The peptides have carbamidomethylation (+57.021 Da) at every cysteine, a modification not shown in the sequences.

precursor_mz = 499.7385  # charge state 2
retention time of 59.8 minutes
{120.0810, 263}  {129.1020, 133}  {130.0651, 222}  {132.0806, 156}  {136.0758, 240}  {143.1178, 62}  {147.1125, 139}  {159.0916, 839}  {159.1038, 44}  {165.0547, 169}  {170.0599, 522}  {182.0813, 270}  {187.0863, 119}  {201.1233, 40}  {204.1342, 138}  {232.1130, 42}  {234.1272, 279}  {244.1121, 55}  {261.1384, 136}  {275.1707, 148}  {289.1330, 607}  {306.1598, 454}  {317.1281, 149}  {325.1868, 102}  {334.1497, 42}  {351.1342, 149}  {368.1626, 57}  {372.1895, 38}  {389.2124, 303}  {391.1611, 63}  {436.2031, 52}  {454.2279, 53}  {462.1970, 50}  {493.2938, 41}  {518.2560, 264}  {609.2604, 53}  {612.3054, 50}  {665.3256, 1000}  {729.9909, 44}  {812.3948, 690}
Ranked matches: {"WFFENAGK": "very strong"}
Formula: C49H63N11O12 | Error: -3.3 ppm | Intensity explained: 55% | Cleavages seen: 7 of 7 | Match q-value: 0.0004 | Measured neutral mass: 997.462 Da | Stretches of unproven order: none
Labelled peaks:
665.33,y6
159.09,imm(W)
812.39,y7
306.16,a2
389.21,y4
518.26,y5
120.08,imm(F)
275.17,y3
147.11,y1
204.13,y2
129.10,y1-H2O
391.16,FEN internal
462.20,FENA internal
334.15,b2
372.19,y4-NH3

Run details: The protein sample was treated with trypsin for digestion. Spectra from Q Exactive, fragmentation method HCD.